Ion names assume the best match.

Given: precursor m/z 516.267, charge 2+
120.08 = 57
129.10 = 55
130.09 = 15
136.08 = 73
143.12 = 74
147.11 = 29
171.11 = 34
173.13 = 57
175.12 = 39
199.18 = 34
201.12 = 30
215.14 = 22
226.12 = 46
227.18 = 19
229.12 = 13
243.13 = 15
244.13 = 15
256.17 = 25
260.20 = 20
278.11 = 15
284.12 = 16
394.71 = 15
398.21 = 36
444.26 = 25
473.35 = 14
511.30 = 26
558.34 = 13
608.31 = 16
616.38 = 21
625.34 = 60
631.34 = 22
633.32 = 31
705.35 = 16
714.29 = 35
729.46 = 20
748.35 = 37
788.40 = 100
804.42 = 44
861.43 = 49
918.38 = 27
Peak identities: y1 = 147.11, y4 = 398.21, y5 = 511.30, y6 = 625.34, y7 = 788.40, y7²⁺ = 394.71, b2 = 244.13, y1-H2O = 129.10, y1-NH3 = 130.09, y6-NH3 = 608.31, b2-H2O = 226.12, imm. Y = 136.08
Proposed peptide: [+43.0058]-SLYNLGGHK, 90%
Elemental formula: C45H70N14O14; Calculated monoisotopic mass: 1030.5196 Da; Cleavages seen: 5 of 8; From protein: Keratin, type II cytoskeletal 79 (KRT79, Q5XKE5)

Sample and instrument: Organism(s): Homo sapiens. enzyme=trypsin. Setup: Q Exactive, HCD.